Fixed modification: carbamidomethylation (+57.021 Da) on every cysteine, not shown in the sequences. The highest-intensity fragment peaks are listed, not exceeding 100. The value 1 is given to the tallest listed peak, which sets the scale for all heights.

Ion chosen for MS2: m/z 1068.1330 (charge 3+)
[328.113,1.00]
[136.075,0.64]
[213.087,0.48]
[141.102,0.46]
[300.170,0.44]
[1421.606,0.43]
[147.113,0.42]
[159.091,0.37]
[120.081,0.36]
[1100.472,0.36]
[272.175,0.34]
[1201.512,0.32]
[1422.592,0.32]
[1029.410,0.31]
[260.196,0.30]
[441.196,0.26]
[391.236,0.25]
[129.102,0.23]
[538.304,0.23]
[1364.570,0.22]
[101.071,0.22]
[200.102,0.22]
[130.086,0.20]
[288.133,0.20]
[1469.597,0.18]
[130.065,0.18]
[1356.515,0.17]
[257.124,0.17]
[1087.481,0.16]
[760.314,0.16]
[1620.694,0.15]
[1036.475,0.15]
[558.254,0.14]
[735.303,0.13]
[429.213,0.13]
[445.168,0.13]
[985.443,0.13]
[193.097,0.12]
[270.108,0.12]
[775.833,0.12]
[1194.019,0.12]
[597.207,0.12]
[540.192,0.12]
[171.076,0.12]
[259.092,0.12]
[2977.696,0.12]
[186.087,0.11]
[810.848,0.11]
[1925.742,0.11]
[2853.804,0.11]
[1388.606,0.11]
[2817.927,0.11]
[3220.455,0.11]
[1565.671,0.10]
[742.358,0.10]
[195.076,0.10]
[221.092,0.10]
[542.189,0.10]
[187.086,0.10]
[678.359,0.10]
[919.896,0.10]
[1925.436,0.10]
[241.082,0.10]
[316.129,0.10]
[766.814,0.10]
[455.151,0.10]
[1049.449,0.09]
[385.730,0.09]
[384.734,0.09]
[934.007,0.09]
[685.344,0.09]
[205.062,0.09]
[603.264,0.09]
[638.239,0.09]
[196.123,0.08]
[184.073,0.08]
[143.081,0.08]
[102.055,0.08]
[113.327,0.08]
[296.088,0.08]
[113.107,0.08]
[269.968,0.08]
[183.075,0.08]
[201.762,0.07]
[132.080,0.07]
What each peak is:
- y1, 147.11
- y2, 260.20
- y3, 391.24
- y3^2, 196.12
- y4, 538.30
- y5, 685.34
- y6, 742.36
- y8, 985.44
- y9, 1100.47
- y10, 1201.51
- y11, 1364.57
- y12, 1421.61
- y14, 1620.69
- y14^2, 810.85
- y19^2, 1087.48
- b2, 300.17
- b3, 429.21
- b4, 558.25
- b6, 760.31
- b9, 1029.41
- b12, 1356.52
- b13, 1469.60
- y1-18, 129.10
- y1-17, 130.09
- y6-64, 678.36
- y9-64, 1036.48
- y13-17^2, 766.81
- a2, 272.18
- int. QG, 186.09
- int. GY-28, 193.10
- int. AQ, 200.10
- int. GM[Oxidation], 205.06
- int. PD, 213.09
- int. GY, 221.09
- int. EE-18, 241.08
- int. AQG, 257.12
- int. EE, 259.09
- int. GPD, 270.11
- int. WE-28, 288.13
- int. WE, 316.13
- int. DPD, 328.11
- int. PDDL, 441.20
- int. WEE, 445.17
- int. PDPDD, 540.19
- imm. Q, 101.07
- imm. E, 102.06
- imm. F, 120.08
- imm. Y, 136.08
- imm. W, 159.09
Match: LWEEDSGPDPDDLLAQGYTDDQGM[Oxidation]FMLK, 0.99
Formula: C139H204N32O51S2
Monoisotopic mass: 3201.3795 Da
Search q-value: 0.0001
Measured neutral mass: 3201.377 Da
Residues the ladder does not order: L1-W2, D5-S6, G7-D9, P10-D12, A15-Q16, D21-Q22

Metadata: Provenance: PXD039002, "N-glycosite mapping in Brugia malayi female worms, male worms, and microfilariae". The sample analysed here came from Brugia malayi. The proteins underwent trypsin digestion. The spectra were recorded on Q Exactive.